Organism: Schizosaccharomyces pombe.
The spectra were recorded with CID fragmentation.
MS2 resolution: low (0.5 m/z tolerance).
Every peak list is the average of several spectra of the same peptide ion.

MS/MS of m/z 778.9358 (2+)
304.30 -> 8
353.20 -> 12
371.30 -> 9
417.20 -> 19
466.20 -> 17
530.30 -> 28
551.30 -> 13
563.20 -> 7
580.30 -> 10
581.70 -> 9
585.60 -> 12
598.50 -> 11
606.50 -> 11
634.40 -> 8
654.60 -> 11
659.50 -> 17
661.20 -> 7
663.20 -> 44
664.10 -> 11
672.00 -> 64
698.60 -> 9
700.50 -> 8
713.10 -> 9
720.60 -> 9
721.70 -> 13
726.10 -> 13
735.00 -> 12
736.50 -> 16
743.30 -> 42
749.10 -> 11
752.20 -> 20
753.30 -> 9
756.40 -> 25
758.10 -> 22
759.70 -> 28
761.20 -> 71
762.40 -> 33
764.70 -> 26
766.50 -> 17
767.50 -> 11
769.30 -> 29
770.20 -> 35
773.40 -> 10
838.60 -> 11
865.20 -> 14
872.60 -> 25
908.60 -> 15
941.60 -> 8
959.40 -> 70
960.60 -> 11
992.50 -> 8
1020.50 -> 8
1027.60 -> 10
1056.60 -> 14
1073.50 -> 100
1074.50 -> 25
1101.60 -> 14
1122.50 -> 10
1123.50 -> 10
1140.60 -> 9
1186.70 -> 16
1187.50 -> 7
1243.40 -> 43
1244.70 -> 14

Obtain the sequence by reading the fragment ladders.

The precursor ion at m/z 778.9358 carries charge 2+, so its neutral mass is 1555.857 Da.

Reading the y ions from the C-terminus, with water plus a proton (19.018) as the start:
y2 304.30: +285.28 = a mass that would fit E + R, or V + W
y3 417.20: +112.90 = L/I
y4 530.30: +113.10 = L/I
y5 659.50: +129.20 = E
y6 773.40: +113.90 = N
y7 872.60: +99.20 = V
y8 959.40: +86.80 = S
y9 1073.50: +114.10 = N
y10 1186.70: +113.20 = L/I
y11 1243.40: +56.70 = G
From the final y ion to the full peptide (MH+): 313.46 = a gap, left open

b series, reading in from the N-terminus, initial value a proton (1.007):
b(n) 371.30: +370.29 = a gap, left open
b(n) 598.50: +227.20 = a mass that would fit A + R, or K/Q + V, or L/I + N
b(n) 1027.60: +429.10 = a gap, left open
b(n) 1140.60: +113.00 = L/I
Going from the last b ion to the whole peptide (MH+ minus water): 398.25 = a gap, left open

Combined: <gap 313.46>GLNSVNELL<gap 285.28>. These steps give only the mass of each gap. Read L as L or I.

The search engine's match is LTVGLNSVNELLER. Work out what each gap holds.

LTV weighs 313.200, for the gap of 313.46.
ER weighs 285.144, for the gap of 285.28.
Calculated mass 1555.857 Da; observed 1555.857 Da.

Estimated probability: 99%
Ions assigned:
304.30 → y2
417.20 → y3
530.30 → y4
659.50 → y5
773.40 → y6
872.60 → y7
959.40 → y8
1073.50 → y9
1186.70 → y10
1243.40 → y11
672.00 → y12²⁺
371.30 → b4
598.50 → b6
1027.60 → b10
1140.60 → b11
353.20 → b4-H2O
466.20 → b5-H2O
580.30 → b6-H2O
766.50 → b8-H2O
1122.50 → b11-H2O
1123.50 → b11-NH3
756.40 → y6-NH3 or a8
770.20 → precursor-H2O²⁺
767.50 → b8-H2O M+1
960.60 → y8 M+1
1074.50 → y9 M+1
1187.50 → y10 M+1